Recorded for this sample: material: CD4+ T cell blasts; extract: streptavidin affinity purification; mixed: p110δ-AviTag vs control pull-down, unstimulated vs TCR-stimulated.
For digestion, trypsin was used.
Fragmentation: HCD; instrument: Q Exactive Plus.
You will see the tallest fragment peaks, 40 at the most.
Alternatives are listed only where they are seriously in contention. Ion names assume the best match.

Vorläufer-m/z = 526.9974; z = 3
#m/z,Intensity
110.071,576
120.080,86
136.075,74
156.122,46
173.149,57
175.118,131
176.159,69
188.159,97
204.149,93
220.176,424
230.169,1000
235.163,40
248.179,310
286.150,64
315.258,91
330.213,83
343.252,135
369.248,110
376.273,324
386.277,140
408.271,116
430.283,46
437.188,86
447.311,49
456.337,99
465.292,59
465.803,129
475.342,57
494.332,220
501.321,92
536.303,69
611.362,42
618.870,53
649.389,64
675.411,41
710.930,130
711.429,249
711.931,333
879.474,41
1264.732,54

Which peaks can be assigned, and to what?
  230.169 intact tag
  315.258 a1
  343.252 b1
  376.273 y1
  465.803 b4^2
  536.303 y2
  618.870 y6^2
  649.389 y3
  879.474 y5

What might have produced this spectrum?
(tmt)-IK(tmt)TELC(cam)K(tmt) (high, 99%)